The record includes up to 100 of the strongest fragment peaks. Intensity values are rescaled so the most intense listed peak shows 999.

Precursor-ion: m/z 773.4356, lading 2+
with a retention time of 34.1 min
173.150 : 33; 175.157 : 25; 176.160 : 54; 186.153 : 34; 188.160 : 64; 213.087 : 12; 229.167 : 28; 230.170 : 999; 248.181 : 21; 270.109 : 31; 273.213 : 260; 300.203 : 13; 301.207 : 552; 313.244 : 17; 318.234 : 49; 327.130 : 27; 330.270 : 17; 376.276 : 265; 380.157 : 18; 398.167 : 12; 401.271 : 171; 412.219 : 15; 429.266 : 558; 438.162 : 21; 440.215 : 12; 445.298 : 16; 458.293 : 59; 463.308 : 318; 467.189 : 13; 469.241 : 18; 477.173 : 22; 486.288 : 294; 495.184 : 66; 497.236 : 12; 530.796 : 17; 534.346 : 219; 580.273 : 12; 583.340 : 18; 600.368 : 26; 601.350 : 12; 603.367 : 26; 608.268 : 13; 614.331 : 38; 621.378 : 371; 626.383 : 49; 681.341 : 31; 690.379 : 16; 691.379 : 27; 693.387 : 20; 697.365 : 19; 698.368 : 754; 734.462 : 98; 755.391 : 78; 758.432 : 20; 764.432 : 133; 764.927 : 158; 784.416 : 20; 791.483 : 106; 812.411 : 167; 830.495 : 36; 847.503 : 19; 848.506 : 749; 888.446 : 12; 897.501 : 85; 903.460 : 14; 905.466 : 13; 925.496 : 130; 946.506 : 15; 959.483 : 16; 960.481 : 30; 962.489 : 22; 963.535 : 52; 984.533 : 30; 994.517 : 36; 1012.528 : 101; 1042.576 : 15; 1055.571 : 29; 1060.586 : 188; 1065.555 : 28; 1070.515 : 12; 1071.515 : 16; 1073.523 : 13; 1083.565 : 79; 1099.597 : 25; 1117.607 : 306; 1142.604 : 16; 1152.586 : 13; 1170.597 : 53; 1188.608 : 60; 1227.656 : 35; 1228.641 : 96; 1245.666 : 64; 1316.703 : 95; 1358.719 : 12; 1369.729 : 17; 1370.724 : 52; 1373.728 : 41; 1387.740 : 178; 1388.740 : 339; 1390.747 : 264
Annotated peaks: [(376.276, "y1 +K[TMT6plex]"), (463.308, "y2 +S"), (534.346, "y3 +A"), (621.378, "y4 +S"), (734.462, "y5 +L"), (791.483, "y6 +G"), (848.506, "y7 +G"), (963.535, "y8 +D"), (1060.586, "y9 +P"), (530.796, "y9 2+"), (1117.607, "y10 +G"), (1245.666, "y11 +Q"), (301.207, "b1 +[TMT6plex]-A"), (429.266, "b2 +Q"), (486.288, "b3 +G"), (583.340, "b4 +P"), (698.368, "b5 +D"), (755.391, "b6 +G"), (812.411, "b7 +G"), (925.496, "b8 +L"), (1012.528, "b9 +S"), (1083.565, "b10 +A"), (1170.597, "b11 +S"), (445.298, "y2-H2O"), (603.367, "y4-H2O"), (830.495, "y7-H2O"), (946.506, "y8-NH3"), (1042.576, "y9-H2O"), (1099.597, "y10-H2O"), (1227.656, "y11-H2O"), (1228.641, "y11-NH3"), (614.331, "y11-H2O 2+"), (681.341, "b5-NH3"), (994.517, "b9-H2O"), (1065.555, "b10-H2O"), (1152.586, "b11-H2O"), (273.213, "a1"), (401.271, "a2"), (458.293, "a3"), (784.416, "a7"), (897.501, "a8"), (984.533, "a9"), (1055.571, "a10"), (1142.604, "a11"), (764.432, "prec-H2O 2+"), (764.927, "prec-NH3 2+"), (213.087, "internal PD"), (270.109, "internal GPD"), (327.130, "internal GPDG"), (398.167, "internal QGPD"), (440.215, "internal PDGGL"), (230.170, "whole tag")]
Candidate: [TMT6plex]-AQGPDGGLSASK[TMT6plex]
Certainty: confident, 99%
Modified residues: a TMT 6/10/11-plex tag on the N-terminus and a TMT 6/10/11-plex tag on K12; Mass error: +0.1 ppm; Explained intensity: 80%; Backbone bonds with an ion: 11 of 11; Source protein: Nicotinate phosphoribosyltransferase (Naprt, Q9VQX4); Taxon: Drosophila melanogaster; Neutral mass: 1544.857 Da; Order not shown by the fragments: none

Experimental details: Species sampled: Drosophila melanogaster. The sample: run type: fraction series; strain: w1118; material: thorax (skeletal muscle), male; mixed conditions: age 1 week and 8 weeks; fraction: 13. Protease used: trypsin. Data were collected with HCD fragmentation on Orbitrap Fusion.